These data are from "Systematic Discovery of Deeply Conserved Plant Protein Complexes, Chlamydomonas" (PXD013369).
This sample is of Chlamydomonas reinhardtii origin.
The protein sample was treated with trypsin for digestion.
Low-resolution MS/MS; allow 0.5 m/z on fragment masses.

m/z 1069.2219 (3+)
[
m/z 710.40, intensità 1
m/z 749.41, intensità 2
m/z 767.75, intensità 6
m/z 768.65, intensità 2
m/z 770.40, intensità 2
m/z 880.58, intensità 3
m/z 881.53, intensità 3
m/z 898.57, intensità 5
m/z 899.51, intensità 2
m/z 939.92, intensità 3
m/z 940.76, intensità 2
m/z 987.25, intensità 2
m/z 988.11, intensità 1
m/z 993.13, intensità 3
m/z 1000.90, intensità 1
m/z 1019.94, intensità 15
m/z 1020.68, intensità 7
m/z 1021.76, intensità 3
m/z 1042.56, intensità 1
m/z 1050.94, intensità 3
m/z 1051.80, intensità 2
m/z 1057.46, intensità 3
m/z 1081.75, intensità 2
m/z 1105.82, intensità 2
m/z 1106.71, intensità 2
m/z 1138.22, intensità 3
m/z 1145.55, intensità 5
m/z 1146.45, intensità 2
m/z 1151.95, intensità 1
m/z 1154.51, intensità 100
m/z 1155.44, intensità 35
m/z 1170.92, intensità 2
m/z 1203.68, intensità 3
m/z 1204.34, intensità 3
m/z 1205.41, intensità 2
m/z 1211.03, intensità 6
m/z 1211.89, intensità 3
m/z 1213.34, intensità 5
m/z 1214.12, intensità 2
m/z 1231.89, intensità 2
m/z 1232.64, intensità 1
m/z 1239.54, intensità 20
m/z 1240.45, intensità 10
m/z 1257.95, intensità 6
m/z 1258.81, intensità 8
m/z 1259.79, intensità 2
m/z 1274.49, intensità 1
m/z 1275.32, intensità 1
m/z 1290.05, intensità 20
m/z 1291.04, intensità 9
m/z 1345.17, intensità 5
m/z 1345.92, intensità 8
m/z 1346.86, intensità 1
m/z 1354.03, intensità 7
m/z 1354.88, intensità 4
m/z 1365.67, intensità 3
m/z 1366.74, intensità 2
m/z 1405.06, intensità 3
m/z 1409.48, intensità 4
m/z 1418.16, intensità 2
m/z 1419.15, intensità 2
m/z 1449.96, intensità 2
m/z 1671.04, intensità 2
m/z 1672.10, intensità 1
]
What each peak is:
y19++: 1057.46
y21++ +PP: 1154.51
y23++ +GL: 1239.54
y24++ +T: 1290.05
y26++ +QQ: 1418.16
b9-H2O: 880.58
Best candidate: EVAAQQTGLPPAN[Deamidated]LWQVDKELGGWAAAQKK
Assignment confidence: long shot
Other contenders: EVAAQQTGLPPANLWQ[Deamidated]VDKELGGWAAAQKK - long shot; EVAAQQTGLPPANLWQVDKELGGWAAAQ[Deamidated]KK - long shot
Too few site-determining ions to place the modification firmly.